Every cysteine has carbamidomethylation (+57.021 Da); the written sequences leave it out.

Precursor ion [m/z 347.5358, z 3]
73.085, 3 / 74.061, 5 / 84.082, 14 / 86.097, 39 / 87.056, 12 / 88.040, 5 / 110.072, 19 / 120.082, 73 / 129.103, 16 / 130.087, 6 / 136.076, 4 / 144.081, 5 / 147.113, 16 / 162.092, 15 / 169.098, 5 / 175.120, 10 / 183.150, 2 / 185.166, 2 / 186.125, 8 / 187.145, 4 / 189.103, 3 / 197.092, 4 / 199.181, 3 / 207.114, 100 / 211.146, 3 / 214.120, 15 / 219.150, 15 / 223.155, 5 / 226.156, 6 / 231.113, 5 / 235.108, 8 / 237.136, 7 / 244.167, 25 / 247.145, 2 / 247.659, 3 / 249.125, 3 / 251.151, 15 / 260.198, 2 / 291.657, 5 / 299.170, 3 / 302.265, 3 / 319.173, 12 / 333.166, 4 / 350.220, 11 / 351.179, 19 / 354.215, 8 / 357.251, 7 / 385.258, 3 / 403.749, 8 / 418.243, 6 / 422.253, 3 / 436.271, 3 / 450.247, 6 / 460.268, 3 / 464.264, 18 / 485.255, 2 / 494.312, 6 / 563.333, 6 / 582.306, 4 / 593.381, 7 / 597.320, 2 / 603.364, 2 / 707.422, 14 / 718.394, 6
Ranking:
1. SFVNVHLPK, very strong, 99%
Modified residues: none
Mass error: +3.9 ppm
Share of listed intensity explained: 79%
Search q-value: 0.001
Measured neutral mass: 1039.586 Da
Specificity: one end was not made by the enzyme
Fragment assignments: 147.113 y1+ +K, 74.061 y1++, 244.167 y2+ +P, 357.251 y3+ +L, 494.312 y4+ +H, 247.659 y4++, 593.381 y5+ +V, 707.422 y6+ +N, 354.215 y6++, 403.749 y7++ +V, 235.108 b2+ +SF, 129.103 y1-H2O+, 130.087 y1-NH3+, 226.156 y2-H2O+, 207.114 a2+, 183.150 int LP-CO, 186.125 int VN-CO, 211.146 int LP, 214.120 int VN, 219.150 int FV-CO, 223.155 int HL-CO, 237.136 int VH, 247.145 int FV, 251.151 int HL, 350.220 int VHL, 351.179 int NVH, 450.247 int VNVH, 464.264 int NVHL, 84.082 immonium K-NH3, 86.097 immonium L/I, 87.056 immonium N, 110.072 immonium H, 120.082 immonium F

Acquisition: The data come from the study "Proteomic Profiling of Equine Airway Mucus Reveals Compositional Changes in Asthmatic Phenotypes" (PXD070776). The sample was prepared from Equus caballus. Sample details: material: airway mucus from bronchoalveolar lavage fluid; extract: Alcian Blue precipitated mucus pellet, FASP tryptic digest. enzyme=trypsin. Data were collected with HCD fragmentation on Q Exactive HF.